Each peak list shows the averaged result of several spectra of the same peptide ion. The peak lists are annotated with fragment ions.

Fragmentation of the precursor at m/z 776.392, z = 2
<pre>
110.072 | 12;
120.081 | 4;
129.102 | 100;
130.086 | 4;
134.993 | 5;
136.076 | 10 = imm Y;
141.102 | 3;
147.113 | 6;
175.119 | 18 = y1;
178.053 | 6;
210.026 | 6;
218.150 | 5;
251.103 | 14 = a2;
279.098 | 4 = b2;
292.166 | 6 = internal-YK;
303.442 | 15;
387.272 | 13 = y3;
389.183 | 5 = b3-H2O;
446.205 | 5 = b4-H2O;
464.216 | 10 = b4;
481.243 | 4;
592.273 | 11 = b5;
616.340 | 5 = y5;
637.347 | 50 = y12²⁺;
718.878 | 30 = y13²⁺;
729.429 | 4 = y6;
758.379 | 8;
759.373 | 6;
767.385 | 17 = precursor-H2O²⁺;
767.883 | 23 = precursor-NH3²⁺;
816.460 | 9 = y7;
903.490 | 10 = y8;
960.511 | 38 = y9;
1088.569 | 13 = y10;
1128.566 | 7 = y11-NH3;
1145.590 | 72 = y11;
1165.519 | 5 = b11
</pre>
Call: DYKGQGSSLNDLVR (99%)
Elemental formula: C65H106N20O24; Calculated monoisotopic mass: 1550.7689 Da; Intensity explained: 67%; Backbone bonds with an ion: 11 of 13

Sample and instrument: Biological source: Escherichia coli. These are HCD spectra.